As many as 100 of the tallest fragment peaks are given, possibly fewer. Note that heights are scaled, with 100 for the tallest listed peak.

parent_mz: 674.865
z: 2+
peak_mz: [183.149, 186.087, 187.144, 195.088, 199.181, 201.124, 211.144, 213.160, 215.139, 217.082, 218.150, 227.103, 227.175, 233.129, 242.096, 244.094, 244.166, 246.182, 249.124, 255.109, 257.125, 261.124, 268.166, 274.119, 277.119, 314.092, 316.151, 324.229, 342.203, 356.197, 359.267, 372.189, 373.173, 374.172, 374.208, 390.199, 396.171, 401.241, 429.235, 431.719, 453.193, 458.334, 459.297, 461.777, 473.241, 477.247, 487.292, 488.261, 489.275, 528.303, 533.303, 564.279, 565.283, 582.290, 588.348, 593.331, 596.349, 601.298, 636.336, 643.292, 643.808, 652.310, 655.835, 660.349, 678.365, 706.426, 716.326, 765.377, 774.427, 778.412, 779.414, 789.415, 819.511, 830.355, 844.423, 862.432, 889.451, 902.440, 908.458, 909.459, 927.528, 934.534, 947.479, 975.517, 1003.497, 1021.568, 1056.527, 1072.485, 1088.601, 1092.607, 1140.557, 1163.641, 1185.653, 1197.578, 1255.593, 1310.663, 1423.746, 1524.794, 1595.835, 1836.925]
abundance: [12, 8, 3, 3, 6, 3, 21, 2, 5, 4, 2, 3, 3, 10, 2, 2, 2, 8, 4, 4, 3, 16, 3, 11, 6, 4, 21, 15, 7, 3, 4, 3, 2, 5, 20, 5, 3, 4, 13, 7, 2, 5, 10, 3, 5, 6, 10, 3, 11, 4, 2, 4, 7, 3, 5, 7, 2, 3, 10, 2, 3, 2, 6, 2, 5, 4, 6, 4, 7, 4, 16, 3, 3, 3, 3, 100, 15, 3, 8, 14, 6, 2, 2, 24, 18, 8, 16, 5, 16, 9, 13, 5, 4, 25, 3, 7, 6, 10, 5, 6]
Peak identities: {"y3+ +QDK": 390.199, "y5+ +FV": 636.336, "y6+ +E": 765.377, "y7+ +P": 862.432, "y7++": 431.719, "y8+ +L": 975.517, "y8++": 488.261, "y9+ +L": 1088.601, "y10+ +P": 1185.653, "y10++": 593.331, "b2+ +YP": 261.124, "b3+ +L": 374.208, "b4+ +L": 487.292, "y3-H2O+": 372.189, "y3-NH3+": 373.173, "y7-H2O+": 844.423, "b3-H2O+": 356.197, "a2+": 233.129, "a4+": 459.297, "PLL internal": 324.229, "PEF internal": 374.172, "PEFV internal": 473.241, "PEFVQ internal": 601.298, "PEFVQD internal": 716.326}
Putative peptide: YPLLPEFVQDK
How sure: strong, 90%
Other candidates: none
Mods: none; Theoretical neutral mass: 1347.7075 Da; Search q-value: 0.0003; Measured neutral mass: 1347.715 Da; Stretches of unproven order: F7-V8, Q9-K11

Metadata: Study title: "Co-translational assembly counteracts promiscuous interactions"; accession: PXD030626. Source species: Saccharomyces cerevisiae. Sample conditions: material: affinity pull-down eluate. Proteolysis was carried out with trypsin. Acquisition was done on Orbitrap Fusion Lumos. The peak lists were processed by MaxQuant, which moves fragments of known charge to their 1+ m/z.